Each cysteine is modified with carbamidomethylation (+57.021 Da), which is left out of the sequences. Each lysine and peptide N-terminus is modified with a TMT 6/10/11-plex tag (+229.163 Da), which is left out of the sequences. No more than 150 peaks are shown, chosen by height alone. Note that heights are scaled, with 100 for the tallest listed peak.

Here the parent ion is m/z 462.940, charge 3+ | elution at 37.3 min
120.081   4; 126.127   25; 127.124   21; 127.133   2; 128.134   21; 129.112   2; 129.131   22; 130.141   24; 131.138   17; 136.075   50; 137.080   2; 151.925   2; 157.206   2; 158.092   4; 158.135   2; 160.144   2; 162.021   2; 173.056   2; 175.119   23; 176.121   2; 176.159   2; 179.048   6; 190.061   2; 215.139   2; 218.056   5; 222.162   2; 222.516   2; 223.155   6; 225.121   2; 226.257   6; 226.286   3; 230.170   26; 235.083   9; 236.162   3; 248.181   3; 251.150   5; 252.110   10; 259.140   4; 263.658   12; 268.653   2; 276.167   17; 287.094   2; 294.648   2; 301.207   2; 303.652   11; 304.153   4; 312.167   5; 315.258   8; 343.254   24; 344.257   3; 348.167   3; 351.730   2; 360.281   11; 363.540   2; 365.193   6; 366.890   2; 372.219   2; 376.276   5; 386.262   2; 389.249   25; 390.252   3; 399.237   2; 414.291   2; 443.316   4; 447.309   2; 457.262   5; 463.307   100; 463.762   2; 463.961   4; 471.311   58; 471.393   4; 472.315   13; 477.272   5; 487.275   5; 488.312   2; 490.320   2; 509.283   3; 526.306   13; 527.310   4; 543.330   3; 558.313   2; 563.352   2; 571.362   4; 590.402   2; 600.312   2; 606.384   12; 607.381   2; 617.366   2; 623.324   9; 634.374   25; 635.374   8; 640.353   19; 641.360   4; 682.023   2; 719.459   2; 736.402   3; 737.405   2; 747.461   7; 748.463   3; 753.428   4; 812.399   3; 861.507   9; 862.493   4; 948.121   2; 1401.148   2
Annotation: 175.119 = y1 +R, 276.167 = y2 +T, 389.249 = y3 +I, 526.306 = y4 +H, 263.658 = y4++, 640.353 = y5 +N, 753.428 = y6 +L, 343.254 = b1 +I, 471.311 = b2 +Q, 634.374 = b3 +Y, 747.461 = b4 +L, 861.507 = b5 +N, 158.092 = y1-NH3, 259.140 = y2-NH3, 372.219 = y3-NH3, 509.283 = y4-NH3, 623.324 = y5-NH3, 312.167 = y5-NH3++, 736.402 = y6-NH3, 315.258 = a1, 443.316 = a2, 606.384 = a3, 457.262 = prec-NH3+++, 215.139 = int. IT, 223.155 = int. HI-CO, 251.150 = int. HI, 252.110 = int. NH, 365.193 = int. LNH, 129.112 = imm R, 136.075 = imm Y, 230.170 = intact tag, 126.127 = reporter, 127.124 = reporter, 127.133 = reporter, 128.134 = reporter, 129.131 = reporter, 130.141 = reporter, 131.138 = reporter, 137.080 = imm Y isotope, 176.121 = y1 isotope, 344.257 = b1 isotope, 390.252 = y3 isotope, 472.315 = b2 isotope, 527.310 = y4 isotope, 635.374 = b3 isotope, 641.360 = y5 isotope, 737.405 = y6-NH3 isotope, 748.463 = b4 isotope
Proposed peptide: IQYLNHITR
Confidence in the match: very high
Other contenders: none found
Modified residues: only the fixed ones
Theoretical neutral mass: 1385.7982 Da
Matched intensity: 68%
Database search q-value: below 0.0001
Protein match: E3 ubiquitin-protein ligase SMURF2 (SMURF2, Q9HAU4)
Protein positions: 173-181
Species: Homo sapiens
Stretches of unproven order: none

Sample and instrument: This one is from Homo sapiens. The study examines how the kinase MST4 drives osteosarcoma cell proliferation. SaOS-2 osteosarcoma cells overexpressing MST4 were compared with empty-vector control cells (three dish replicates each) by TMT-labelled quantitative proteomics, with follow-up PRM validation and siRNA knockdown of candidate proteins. Experimental condition: strain: SaOS-2; material: osteosarcoma cells; tmt mix: MST4 overexpression and empty vector control, three replicates each. Proteins were digested with trypsin. The peptide ions were fragmented by HCD; the mass spectrometer was Orbitrap Fusion.